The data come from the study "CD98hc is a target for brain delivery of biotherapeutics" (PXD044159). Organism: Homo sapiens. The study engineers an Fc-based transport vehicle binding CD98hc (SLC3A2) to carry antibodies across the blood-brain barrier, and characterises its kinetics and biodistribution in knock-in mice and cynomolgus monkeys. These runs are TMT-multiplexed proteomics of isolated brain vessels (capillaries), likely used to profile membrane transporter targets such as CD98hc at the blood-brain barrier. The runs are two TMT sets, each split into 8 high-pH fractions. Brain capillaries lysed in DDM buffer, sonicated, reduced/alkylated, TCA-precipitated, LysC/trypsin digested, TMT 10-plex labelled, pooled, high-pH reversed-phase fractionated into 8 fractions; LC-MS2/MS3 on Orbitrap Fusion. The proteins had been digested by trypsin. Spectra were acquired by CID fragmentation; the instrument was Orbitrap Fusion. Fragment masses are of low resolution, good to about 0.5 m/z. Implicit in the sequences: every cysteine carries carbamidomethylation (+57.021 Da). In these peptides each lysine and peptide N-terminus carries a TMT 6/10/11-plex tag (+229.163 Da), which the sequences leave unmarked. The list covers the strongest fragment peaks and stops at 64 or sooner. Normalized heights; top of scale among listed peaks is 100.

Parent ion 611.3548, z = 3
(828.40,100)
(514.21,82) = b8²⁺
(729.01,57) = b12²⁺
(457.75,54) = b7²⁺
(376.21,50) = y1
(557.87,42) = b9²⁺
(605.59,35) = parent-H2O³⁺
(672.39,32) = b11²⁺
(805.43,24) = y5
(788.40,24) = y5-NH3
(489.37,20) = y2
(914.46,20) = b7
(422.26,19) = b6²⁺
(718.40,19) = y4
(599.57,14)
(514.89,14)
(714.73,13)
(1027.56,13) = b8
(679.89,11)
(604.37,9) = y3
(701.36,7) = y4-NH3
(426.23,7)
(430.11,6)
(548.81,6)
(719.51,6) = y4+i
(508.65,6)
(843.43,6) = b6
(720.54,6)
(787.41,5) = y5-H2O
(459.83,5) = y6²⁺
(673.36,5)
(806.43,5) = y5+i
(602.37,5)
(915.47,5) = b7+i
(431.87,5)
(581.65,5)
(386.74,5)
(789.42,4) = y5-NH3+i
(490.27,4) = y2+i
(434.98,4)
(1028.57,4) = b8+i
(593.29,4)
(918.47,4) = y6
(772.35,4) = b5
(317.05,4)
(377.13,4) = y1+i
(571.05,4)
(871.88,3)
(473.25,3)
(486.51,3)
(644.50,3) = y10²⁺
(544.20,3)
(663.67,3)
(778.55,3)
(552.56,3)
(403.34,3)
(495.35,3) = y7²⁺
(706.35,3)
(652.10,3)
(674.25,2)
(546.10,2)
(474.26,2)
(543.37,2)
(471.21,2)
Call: DLSQVAAISNDLK
Conf.: 0.99
Molecular formula: C74[13C]8H140N18[15N]2O26
Calculated mass: 1831.0457 Da
Cleavages seen: 9 of 12
Taxon: Homo sapiens
Neutral mass: 1831.043 Da